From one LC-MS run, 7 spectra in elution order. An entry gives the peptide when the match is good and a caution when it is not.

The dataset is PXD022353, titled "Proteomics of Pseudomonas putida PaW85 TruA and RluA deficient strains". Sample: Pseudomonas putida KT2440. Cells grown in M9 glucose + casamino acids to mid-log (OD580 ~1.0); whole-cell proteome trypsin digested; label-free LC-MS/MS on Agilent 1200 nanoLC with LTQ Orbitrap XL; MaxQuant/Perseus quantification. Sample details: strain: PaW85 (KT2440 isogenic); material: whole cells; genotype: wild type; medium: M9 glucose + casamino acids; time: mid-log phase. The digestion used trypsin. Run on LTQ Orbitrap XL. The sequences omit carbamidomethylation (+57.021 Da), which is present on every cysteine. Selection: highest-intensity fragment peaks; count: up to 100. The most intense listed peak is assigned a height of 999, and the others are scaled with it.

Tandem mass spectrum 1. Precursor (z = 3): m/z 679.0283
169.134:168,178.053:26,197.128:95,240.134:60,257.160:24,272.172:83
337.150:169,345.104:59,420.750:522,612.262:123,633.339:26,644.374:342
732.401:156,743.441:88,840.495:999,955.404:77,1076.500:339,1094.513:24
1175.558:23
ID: EPQKPAVNDDVPVLQQQK isolated at M+2
Estimated confidence: about even
Explained peaks: internal-VP-CO at 169.134, internal-VP at 197.128, y2-H2O at 257.160, b3-H2O at 337.150, internal-NDD at 345.104, y7++ at 420.750, internal-PAVNDD at 612.262, b6-H2O at 633.339, y5 at 644.374, b7-H2O at 732.401, y6 at 743.441, y7 at 840.495, b10-H2O at 1076.500, b10 at 1094.513

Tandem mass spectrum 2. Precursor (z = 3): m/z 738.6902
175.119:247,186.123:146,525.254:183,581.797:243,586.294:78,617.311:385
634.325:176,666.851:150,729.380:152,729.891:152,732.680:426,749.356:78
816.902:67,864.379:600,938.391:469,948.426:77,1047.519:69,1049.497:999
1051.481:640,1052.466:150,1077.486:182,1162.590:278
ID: unknown

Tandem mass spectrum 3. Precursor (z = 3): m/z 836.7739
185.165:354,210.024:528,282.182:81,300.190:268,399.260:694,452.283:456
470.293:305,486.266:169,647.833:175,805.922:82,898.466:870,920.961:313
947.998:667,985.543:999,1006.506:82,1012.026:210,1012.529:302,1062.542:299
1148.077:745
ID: VLGNTQVNALAGIRPQGPDCATVR isolated at M+1
Estimated confidence: highly likely
Explained peaks: a2 at 185.165, y15++ at 805.922, y17++ at 898.466, y18++ at 947.998, y19++ at 1012.026, y19++ iso1 at 1012.529, y20++ at 1062.542, y22++ at 1148.077

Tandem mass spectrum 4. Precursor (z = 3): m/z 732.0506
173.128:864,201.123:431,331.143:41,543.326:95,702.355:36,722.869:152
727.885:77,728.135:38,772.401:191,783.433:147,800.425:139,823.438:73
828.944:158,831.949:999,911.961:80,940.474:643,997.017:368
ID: SIIGCPSVEGVADRINHQIK isolated at M+1
Estimated confidence: highly likely
Explained peaks: a2 at 173.128, b2 at 201.123, internal-IGC at 331.143, y15-NH3++ at 823.438, y15++ at 831.949, y16++ at 911.961, y17++ at 940.474, y18++ at 997.017

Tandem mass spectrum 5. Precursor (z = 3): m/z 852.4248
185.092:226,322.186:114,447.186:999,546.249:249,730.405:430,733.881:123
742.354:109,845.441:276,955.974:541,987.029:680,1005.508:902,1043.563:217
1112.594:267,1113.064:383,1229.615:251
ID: PSFDVVSELDKHEVQN(+0.98)AVDNAIK
Estimated confidence: more likely than not
Other contenders: PSFDVVSELDKHEVQNAVDN(+0.98)AIK (less likely)
Explained peaks (top candidate): b2 at 185.092, b4 at 447.186, b5 at 546.249, y7 at 730.405, y13++ at 733.881, b13++ at 742.354, y8 at 845.441, y17++ at 955.974, y18++ at 1005.508, y22++ at 1229.615

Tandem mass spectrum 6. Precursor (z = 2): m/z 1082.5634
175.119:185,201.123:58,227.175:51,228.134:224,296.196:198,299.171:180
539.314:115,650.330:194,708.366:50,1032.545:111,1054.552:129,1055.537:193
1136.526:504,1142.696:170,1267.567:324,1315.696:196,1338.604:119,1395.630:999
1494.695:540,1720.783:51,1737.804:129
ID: IISIGSVVGAMGN(+0.98)AGQANYAAAK
Estimated confidence: about even
Other contenders: IISIGSVVGAMGNAGQ(+0.98)ANYAAAK (less likely)
Explained peaks (top candidate): y2-NH3 at 201.123, b2 at 227.175, internal-VGA at 228.134, b3-H2O at 296.196, y7 at 708.366, y12 at 1136.526, y13 at 1267.567, y14 at 1338.604, y15 at 1395.630, y16 at 1494.695, y19-NH3 at 1720.783, y19 at 1737.804

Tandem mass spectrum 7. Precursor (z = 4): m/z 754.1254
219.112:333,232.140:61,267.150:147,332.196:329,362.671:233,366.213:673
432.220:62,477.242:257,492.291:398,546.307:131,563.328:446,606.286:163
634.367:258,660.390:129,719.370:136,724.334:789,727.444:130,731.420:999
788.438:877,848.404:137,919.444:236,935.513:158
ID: FALLNTPDPSYHGVTYTEAFGPAAFIGR isolated at M+1
Estimated confidence: more likely than not
Other contenders: FALLN(+0.98)TPDPSYHGVTYTEAFGPAAFIGR (less likely)
Explained peaks (top candidate): b2 at 219.112, y2 at 232.140, b3 at 332.196, y7++ at 366.213, y4 at 492.291, y5-NH3 at 546.307, y5 at 563.328, y6 at 634.367, y7 at 731.420, y8 at 788.438, y9 at 935.513